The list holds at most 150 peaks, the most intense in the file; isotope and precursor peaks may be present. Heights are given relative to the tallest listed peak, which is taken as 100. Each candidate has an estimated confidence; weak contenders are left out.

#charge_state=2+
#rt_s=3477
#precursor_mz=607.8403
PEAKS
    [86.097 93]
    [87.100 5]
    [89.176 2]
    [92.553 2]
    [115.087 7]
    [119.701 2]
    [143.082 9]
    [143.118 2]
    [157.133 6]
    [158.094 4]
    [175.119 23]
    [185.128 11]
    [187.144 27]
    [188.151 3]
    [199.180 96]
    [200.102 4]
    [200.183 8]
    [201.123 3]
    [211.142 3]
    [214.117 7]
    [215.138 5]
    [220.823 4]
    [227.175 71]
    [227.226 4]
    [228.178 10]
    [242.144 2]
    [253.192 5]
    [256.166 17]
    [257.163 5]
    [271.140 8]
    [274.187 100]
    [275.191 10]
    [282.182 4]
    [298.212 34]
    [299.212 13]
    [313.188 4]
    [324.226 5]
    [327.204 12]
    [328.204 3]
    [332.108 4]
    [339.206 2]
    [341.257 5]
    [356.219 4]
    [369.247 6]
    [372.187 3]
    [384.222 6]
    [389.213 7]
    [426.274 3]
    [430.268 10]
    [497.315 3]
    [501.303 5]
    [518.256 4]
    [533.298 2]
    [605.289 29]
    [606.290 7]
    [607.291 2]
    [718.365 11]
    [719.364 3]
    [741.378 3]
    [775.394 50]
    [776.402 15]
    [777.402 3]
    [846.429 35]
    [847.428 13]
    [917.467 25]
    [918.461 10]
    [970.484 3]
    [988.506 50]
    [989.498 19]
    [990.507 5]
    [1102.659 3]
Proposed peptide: ILAAAGISEDVR [high, 99%]
Calculated mass: 1213.6667 Da | Intensity explained: 85% | Protein match: Small ribosomal subunit protein uS13 (rpsM, Q04ML3) | Protein positions: 33-44 | Precursor neutral mass: 1213.666 Da
Marked peaks: 86.10 [Imm-L/I] | 87.10 [Imm-L/I iso1] | 115.09 [internal AA-CO] | 143.08 [internal AA] | 157.13 [internal LA-CO] | 158.09 [y1-NH3] | 175.12 [y1] | 185.13 [internal LA] | 199.18 [a2] | 200.10 [internal AAG] | 200.18 [a2 iso1] | 201.12 [internal IS] | 214.12 [internal AAA] | 227.18 [b2] | 228.18 [b2 iso1] | 256.17 [internal LAA] | 257.16 [y2-NH3] | 271.14 [internal AAAG] | 274.19 [y2] | 275.19 [y2 iso1] | 298.21 [b3] | 299.21 [b3 iso1] | 313.19 [internal AAGI] | 327.20 [internal LAAA] | 332.11 [internal SED] | 341.26 [a4] | 369.25 [b4] | 372.19 [y3-NH3] | 389.21 [y3] | 518.26 [y4] | 605.29 [y5] | 606.29 [y5 iso1] | 607.29 [y5 iso2] | 718.37 [y6] | 719.36 [y6 iso1] | 775.39 [y7] | 776.40 [y7 iso1] | 777.40 [y7 iso2] | 846.43 [y8] | 847.43 [y8 iso1] | 917.47 [y9] | 988.51 [y10]

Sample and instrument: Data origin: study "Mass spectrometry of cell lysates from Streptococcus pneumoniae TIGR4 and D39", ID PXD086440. The study covers Streptococcus pneumoniae TIGR4 and Streptococcus pneumoniae D39. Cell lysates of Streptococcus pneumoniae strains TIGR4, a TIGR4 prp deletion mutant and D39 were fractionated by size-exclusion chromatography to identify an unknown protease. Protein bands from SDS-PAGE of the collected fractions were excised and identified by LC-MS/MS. Sample conditions: strain: D39; genotype: wild type; material: cell lysate; extract: size-exclusion fractions 4-5, >10 kDa, SDS-PAGE band. Enzymatic digestion was performed using trypsin. Spectra from Q Exactive HF, fragmentation method HCD.